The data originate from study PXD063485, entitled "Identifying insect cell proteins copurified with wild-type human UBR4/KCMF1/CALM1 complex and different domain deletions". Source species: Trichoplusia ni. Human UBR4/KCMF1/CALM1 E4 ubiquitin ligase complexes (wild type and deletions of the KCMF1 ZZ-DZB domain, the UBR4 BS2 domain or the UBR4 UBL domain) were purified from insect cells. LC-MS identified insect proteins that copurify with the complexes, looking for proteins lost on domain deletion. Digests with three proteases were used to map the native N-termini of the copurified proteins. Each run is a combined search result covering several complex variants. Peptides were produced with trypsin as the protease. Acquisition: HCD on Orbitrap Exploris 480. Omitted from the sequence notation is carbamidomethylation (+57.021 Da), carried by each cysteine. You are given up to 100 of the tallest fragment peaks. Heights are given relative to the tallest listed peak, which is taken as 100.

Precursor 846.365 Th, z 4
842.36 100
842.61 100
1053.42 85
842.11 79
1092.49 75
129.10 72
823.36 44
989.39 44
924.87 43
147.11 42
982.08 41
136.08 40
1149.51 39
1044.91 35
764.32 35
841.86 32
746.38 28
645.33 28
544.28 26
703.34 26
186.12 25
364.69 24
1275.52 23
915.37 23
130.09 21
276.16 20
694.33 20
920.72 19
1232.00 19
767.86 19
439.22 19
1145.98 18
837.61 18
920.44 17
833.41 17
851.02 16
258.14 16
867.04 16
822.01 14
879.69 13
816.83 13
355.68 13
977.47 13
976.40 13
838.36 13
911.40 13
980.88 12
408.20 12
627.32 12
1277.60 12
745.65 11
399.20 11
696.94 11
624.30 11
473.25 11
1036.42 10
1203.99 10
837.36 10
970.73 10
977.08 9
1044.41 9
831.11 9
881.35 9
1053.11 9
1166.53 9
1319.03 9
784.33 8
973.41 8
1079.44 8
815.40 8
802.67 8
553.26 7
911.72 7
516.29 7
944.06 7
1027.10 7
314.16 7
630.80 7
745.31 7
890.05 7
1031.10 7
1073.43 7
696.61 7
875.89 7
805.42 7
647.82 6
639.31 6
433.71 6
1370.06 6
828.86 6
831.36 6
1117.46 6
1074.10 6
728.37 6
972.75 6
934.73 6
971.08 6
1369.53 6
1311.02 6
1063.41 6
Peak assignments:
* 147.11 = y1
* 276.16 = y2
* 439.22 = y3
* 553.26 = y4
* 624.30 = y5
* 784.33 = y6
* 915.37 = y7
* 816.83 = y13 2+
* 881.35 = y14 2+
* 924.87 = y15 2+
* 989.39 = y16 2+
* 1053.42 = y17 2+
* 1117.46 = y18 2+
* 745.31 = y18 3+
* 1145.98 = y19 2+
* 764.32 = y19 3+
* 802.67 = y20 3+
* 1232.00 = y21 2+
* 1275.52 = y22 2+
* 1319.03 = y23 2+
* 879.69 = y23 3+
* 970.73 = y26 3+
* 473.25 = b5
* 544.28 = b6
* 645.33 = b7
* 746.38 = b8
* 833.41 = b9
* 920.44 = b10
* 977.47 = b11
* 1092.49 = b12
* 1149.51 = b13
* 1277.60 = b14
* 639.31 = b14 2+
* 703.34 = b15 2+
* 767.86 = b16 2+
* 875.89 = b18 2+
* 911.40 = b19 2+
* 823.36 = b24 3+
* 867.04 = b25 3+
* 944.06 = b27 3+
* 982.08 = b28 3+
* 1036.42 = b29 3+
* 1079.44 = b30 3+
* 129.10 = y1-H2O
* 130.09 = y1-NH3
* 258.14 = y2-H2O
* 980.88 = y16-NH3 2+
* 1044.41 = y17-H2O 2+
* 1044.91 = y17-NH3 2+
* 627.32 = b7-H2O
* 314.16 = b7-H2O 2+
* 728.37 = b8-H2O
* 364.69 = b8-H2O 2+
* 815.40 = b9-H2O
* 408.20 = b9-H2O 2+
* 694.33 = b15-H2O 2+
* 516.29 = a6
* 805.42 = a9
* 841.86 = parent-H2O 4+
* 842.11 = parent-NH3 4+
* 186.12 = internal GK
* 136.08 = immonium Y
* 745.65 = y18 3+ iso1
* 842.36 = parent-NH3 4+ iso1
* 842.61 = parent-NH3 4+ iso2
Possible sequences:
* ARSSAATTSSGDGKQESEASRQCDMCANYEK (0.99)
Mods: only the fixed ones
Molecular formula: C130H212N44O56S3
Calculated mass: 3381.4256 Da
Bond coverage: 22 of 30
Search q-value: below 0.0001
Protein match: Rab GTPase-binding effector protein 1 isoform X1 (LOC113502180, A0A7E5WFD3)
Location: 197-227
Order not shown by the fragments: A1-A5, S20-D24